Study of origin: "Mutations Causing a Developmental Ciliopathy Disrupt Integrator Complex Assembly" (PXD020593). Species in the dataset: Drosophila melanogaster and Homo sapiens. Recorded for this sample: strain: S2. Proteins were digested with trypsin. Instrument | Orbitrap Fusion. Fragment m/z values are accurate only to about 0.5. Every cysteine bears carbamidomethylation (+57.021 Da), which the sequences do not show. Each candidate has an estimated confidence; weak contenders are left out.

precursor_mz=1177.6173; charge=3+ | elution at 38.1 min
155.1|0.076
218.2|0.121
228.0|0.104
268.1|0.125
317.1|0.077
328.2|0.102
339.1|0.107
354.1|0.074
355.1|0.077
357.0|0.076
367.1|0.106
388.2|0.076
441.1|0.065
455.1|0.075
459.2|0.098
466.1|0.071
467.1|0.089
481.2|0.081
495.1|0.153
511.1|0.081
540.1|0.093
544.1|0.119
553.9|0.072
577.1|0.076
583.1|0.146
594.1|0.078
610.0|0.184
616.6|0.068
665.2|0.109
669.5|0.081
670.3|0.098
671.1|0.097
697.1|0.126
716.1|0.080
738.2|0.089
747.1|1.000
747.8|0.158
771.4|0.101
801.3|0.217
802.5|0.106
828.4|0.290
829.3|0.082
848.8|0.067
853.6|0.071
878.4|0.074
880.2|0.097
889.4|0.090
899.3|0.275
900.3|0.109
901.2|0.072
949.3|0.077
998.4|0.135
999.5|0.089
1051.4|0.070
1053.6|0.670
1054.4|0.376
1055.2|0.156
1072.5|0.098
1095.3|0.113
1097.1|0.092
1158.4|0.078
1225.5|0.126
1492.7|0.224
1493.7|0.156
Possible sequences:
- QDLTFQGSGYNMSPLGVSGVPGLGGLVAGGVAGVAVAK: 90%
PTMs: none
Calculated mass: 3529.8239 Da
Matched intensity: 42%
Bonds covered: 15 of 37
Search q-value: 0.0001
Taxon: Drosophila melanogaster
Precursor neutral mass: 3529.830 Da
Order not shown by the fragments: Q1-L3, T4-Q6, G7-M12, P14-G16, V17-V20, P21-G22, G24-L26, G30-A32, G33-V34, V36-K38
Ion assignments:
  317.1 y3
  357.0 b3
  367.1 b6²⁺
  388.2 y4
  441.1 b4-NH3
  544.1 y6
  577.1 a5
  716.1 b6-NH3
  747.1 y18²⁺
  771.4 y9
  828.4 y10
  829.3 y10 13C
  848.8 b16²⁺
  899.3 y11
  900.3 y11 13C
  998.4 y12
  999.5 y12 13C
  1051.4 y25²⁺
  1095.3 y26²⁺
  1097.1 b22²⁺
  1225.5 y15
  1492.7 y18
  1493.7 y18 13C